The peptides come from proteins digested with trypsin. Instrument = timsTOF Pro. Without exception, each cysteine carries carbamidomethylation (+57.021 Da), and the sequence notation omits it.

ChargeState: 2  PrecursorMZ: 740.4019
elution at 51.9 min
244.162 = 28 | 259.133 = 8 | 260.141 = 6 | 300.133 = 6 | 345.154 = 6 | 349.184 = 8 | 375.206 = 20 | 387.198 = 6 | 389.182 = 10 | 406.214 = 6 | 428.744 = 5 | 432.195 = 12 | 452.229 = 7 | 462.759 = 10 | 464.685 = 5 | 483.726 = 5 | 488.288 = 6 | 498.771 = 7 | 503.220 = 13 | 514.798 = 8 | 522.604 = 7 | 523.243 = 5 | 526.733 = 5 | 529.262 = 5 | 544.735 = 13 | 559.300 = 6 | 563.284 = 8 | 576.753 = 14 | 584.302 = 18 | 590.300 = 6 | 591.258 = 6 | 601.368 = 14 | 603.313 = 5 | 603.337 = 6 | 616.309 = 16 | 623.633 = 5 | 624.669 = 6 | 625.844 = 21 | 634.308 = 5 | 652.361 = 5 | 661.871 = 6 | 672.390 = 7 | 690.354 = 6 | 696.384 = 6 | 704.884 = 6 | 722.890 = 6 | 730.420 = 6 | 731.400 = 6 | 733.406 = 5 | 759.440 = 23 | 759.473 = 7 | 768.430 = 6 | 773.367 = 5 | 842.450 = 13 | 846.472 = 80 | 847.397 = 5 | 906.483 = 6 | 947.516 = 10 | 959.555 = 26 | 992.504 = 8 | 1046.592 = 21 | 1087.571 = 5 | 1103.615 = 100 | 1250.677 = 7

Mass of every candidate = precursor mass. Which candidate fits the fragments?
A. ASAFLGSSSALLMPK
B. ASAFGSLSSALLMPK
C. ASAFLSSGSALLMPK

B
Compare the matched b and y ions: 12 for A, 14 for B and 10 for C.

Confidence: 0.90
Assignments: [(244.16, "y(2)"), (375.21, "y(3)"), (488.29, "y(4)"), (601.37, "y(5)"), (759.44, "y(7)"), (846.47, "y(8)"), (959.56, "y(9)"), (1046.59, "y(10)"), (1103.62, "y(11)"), (1250.68, "y(12)"), (625.84, "y(12)++"), (704.88, "y(14)++"), (634.31, "b(7)"), (992.50, "b(11)"), (514.80, "y(10)-H2O++"), (652.36, "y(13)-H2O++"), (503.22, "b(6)-H2O"), (616.31, "b(7)-H2O"), (1087.57, "b(12)-H2O"), (731.40, "precursor-H2O++")]